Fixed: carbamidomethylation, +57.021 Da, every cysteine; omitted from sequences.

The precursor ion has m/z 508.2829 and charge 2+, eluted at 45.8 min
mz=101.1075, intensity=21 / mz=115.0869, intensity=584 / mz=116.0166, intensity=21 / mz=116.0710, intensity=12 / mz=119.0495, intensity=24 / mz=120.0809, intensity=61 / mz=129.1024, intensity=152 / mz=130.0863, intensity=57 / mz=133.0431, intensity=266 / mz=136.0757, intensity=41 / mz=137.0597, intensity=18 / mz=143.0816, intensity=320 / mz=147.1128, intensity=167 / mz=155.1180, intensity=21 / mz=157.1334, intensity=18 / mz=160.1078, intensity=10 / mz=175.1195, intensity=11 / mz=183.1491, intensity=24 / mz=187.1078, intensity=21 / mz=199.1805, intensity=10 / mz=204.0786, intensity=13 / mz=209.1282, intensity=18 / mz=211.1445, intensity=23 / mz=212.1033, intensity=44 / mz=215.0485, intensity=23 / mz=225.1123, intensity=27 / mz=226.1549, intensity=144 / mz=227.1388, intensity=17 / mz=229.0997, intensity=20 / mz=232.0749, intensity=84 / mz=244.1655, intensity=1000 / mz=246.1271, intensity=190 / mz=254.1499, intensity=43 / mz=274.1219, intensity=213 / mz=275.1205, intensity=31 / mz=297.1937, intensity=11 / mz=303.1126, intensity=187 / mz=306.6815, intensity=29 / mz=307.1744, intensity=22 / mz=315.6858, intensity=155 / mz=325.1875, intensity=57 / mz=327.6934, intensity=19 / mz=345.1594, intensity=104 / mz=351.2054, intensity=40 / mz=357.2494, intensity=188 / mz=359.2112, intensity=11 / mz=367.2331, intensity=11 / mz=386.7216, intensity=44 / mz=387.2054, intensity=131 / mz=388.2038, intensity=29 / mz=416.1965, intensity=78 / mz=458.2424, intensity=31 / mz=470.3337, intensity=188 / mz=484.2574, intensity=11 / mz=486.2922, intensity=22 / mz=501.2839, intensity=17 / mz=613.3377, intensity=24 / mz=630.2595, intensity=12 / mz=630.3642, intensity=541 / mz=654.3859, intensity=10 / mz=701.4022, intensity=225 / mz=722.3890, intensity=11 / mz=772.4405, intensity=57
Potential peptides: {"DKAACLLPK": "99%"}
Calculated mass: 1014.5532 Da
From protein: Albumin (ALB, P02768)
Species: Homo sapiens
Precursor neutral mass: 1014.551 Da
Residues the ladder does not order: D1-K2
Matched peaks: 147.1128 is y(1), 244.1655 is y(2), 357.2494 is y(3), 470.3337 is y(4), 630.3642 is y(5), 315.6858 is y(5)(2+), 701.4022 is y(6), 351.2054 is y(6)(2+), 772.4405 is y(7), 386.7216 is y(7)(2+), 129.1024 is y(1)-H2O, 130.0863 is y(1)-NH3, 226.1549 is y(2)-H2O, 227.1388 is y(2)-NH3, 613.3377 is y(5)-NH3, 307.1744 is y(5)-NH3(2+), 115.0869 is int. AA-CO, 143.0816 is int. AA, 183.1491 is int. LP-CO, 204.0786 is int. AC-CO, 211.1445 is int. LP, 232.0749 is int. AC, 246.1271 is int. CL-CO, 274.1219 is int. CL, 303.1126 is int. AAC, 345.1594 is int. ACL, 387.2054 is int. CLL, 416.1965 is int. AACL, 458.2424 is int. ACLL, 484.2574 is int. CLLP, 101.1075 is immonium K, 133.0431 is immonium C(cam)

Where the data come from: The study covers Mycobacterium tuberculosis and Homo sapiens. The sample: extract: FASP tryptic digest. Peptides were produced with trypsin as the protease. Instrument used: Q Exactive. Fragmentation used: HCD.